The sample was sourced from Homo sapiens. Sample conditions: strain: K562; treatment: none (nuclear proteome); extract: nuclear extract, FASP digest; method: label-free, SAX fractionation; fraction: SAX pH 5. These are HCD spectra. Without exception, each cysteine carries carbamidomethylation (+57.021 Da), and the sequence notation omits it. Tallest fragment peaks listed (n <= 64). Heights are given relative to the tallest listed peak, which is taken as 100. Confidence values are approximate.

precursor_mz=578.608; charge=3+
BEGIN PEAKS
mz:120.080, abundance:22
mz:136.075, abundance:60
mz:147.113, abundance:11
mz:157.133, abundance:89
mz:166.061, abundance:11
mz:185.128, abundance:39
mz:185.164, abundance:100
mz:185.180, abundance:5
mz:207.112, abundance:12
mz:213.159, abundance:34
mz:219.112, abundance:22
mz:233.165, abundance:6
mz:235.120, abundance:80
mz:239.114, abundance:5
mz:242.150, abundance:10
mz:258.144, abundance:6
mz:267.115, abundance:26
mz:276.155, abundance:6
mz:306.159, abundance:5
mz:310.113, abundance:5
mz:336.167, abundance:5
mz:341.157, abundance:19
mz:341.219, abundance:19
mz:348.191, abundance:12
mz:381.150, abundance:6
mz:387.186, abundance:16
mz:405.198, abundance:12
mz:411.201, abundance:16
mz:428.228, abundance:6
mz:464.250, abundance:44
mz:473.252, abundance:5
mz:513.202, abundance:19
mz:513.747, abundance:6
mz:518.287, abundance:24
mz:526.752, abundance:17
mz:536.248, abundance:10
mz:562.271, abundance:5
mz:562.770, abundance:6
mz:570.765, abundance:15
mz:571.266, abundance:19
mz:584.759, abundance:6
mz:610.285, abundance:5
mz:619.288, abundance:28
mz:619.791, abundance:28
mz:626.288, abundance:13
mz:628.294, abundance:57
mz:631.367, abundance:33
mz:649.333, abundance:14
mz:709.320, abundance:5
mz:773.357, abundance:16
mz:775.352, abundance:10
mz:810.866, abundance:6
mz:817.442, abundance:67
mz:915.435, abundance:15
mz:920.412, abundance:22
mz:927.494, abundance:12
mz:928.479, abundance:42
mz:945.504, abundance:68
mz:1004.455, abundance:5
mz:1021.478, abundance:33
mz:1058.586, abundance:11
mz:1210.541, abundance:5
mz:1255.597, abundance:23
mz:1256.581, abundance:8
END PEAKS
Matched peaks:
341.157  y3
513.202  y5
626.288  y6
773.357  y7
387.186  y7²⁺
920.412  y8
1021.478  y9
1255.597  y11
628.294  y11²⁺
775.352  y13²⁺
810.866  y14²⁺
185.128  b2
348.191  b3
1004.455  y9-NH3
570.765  y10-H2O²⁺
571.266  y10-NH3²⁺
619.288  y11-H2O²⁺
619.791  y11-NH3²⁺
157.133  a2
235.120  int(PH)
239.114  int(HT)
310.113  int(GDH)
336.167  int(PHT)
381.150  int(GDHA)
120.080  imm. F
136.075  imm. Y
Plausible peptides:
1. LAYMPHTFFIGDHAN 0.99
Modified residues: none
From protein: UDP-N-acetylglucosamine--peptide N-acetylglucosaminyltransferase 110 kDa subunit (OGT, O15294)
Residues: 696-710
Taxon: Homo sapiens
Precursor neutral mass: 1732.802 Da
Residues the ladder does not order: P5-H6, G11-D12, H13-N15